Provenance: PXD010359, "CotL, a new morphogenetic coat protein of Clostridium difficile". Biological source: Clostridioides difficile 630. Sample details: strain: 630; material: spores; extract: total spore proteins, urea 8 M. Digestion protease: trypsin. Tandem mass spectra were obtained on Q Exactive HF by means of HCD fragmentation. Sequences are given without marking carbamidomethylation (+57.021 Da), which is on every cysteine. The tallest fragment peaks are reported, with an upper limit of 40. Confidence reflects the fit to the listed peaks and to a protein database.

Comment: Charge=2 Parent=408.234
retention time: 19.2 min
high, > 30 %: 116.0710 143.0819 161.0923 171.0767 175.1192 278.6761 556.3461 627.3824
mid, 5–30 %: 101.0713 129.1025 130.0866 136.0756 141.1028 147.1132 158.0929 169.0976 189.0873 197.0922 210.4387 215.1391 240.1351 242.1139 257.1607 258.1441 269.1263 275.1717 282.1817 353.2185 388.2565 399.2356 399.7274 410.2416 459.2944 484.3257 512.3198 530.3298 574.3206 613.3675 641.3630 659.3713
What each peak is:
101.0713	immonium Q
129.1025	y1-H2O
130.0866	y1-NH3
141.1028	int AP-CO
147.1132	y1
161.0923	a2
169.0976	int AP
171.0767	b2-H2O
189.0873	b2
240.1351	int APA
242.1139	b3-H2O
257.1607	y2-H2O
258.1441	y2-NH3
275.1717	y2
278.6761	y5^2
282.1817	int PAL
353.2185	int APAL
388.2565	y3
410.2416	int PALQ
459.2944	y4
556.3461	y5
627.3824	y6
Ranked matches:
1) STAPALQK - almost certain
Monoisotopic mass: 814.4549 Da
Share of listed intensity explained: 65%
Cleavages seen: 6 of 7
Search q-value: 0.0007
Precursor neutral mass: 814.453 Da
Order not fixed by the main ion series: S1-T2